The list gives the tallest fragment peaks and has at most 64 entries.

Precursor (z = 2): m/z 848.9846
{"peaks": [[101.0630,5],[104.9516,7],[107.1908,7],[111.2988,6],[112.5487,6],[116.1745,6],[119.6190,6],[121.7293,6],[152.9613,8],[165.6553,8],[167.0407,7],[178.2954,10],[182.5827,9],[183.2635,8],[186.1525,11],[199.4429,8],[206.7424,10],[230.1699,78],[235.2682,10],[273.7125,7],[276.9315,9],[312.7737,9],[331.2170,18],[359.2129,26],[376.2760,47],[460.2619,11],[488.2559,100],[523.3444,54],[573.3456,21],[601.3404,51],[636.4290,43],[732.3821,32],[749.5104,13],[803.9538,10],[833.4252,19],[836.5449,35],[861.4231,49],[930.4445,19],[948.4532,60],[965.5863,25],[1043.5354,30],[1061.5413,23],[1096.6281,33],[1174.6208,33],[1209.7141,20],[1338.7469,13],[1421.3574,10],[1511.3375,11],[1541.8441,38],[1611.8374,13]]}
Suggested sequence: [+229.1629]-EEIMESILFK[+229.1629], 0.99
Calculated monoisotopic mass: 1695.9523 Da | Precursor error: +1.4 ppm | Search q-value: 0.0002 | Species: Canis lupus | Precursor neutral mass: 1695.955 Da
Peak labels:
| m/z | ion |
|---|---|
| 488.2559 | b(2) |
| 230.1699 | tag ion |
| 948.4532 | b(6) |
| 523.3444 | y(2) |
| 601.3404 | b(3) |
| 861.4231 | b(5) |
| 376.2760 | y(1) |
| 636.4290 | y(3) |
| 836.5449 | y(5) |
| 1174.6208 | b(8) |
| 1096.6281 | y(7) |
| 732.3821 | b(4) |
| 1043.5354 | b(7)-H2O |
| 359.2129 | b(1) |
| 965.5863 | y(6) |
| 1061.5413 | b(7) |
| 573.3456 | a(3) |
| 1209.7141 | y(8) |
| 930.4445 | b(6)-H2O |
| 833.4252 | a(5) |
| 331.2170 | a(1) |
| 749.5104 | y(4) |
| 1338.7469 | y(9) |
| 460.2619 | a(2) |

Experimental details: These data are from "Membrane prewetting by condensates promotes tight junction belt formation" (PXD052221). The sample comes from Canis lupus familiaris. Sample conditions: strain: MDCK-II. Enzyme: trypsin. The instrument in this experiment was Orbitrap Fusion Lumos.